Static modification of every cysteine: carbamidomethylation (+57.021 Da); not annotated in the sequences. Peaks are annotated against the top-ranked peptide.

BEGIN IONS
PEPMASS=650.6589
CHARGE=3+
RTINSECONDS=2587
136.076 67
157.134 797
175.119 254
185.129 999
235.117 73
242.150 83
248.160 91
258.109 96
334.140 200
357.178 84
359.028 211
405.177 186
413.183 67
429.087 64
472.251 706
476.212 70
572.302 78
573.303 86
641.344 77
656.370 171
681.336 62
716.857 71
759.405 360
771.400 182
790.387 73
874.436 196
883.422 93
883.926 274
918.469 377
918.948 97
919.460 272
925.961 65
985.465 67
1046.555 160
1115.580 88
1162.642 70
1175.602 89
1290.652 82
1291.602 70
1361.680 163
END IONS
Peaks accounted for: 175.119 y1 +R; 472.251 y4 +PAE; 656.370 y6 +AL; 771.400 y7 +D; 918.469 y8 +F; 1046.555 y9 +K; 1175.602 y10 +E; 1290.652 y11 +D; 1361.680 y12 +A; 681.336 y12^2; 716.857 y13^2 +A; 790.387 y14^2 +F; 883.422 y16^2 +AD; 918.948 y17^2 +A; 185.129 b2 +LA; 157.134 a2; 258.109 int. AAD; 334.140 int. ADF; 405.177 int. AADF
Interpretation: LAADFAADEKFDALPAER
Posterior probability: 99%
Alternatives: none found
Modified residues: none
Elemental formula: C87H132N22O29
Calculated monoisotopic mass: 1948.9531 Da
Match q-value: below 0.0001
Protein: tRNA-2-methylthio-N(6)-dimethylallyladenosine synthase (miaB, A0A0H3C5U7)
Taxon: Caulobacter vibrioides

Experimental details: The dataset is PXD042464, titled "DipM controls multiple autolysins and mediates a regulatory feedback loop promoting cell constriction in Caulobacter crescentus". The sample comes from Caulobacter vibrioides. Sample details: strain: NA1000 derivative; material: cells; extract: anti-FLAG co-immunoprecipitation after formaldehyde crosslinking. The digestion used trypsin. The measurements used Q Exactive Plus as the mass spectrometer and HCD for fragmentation.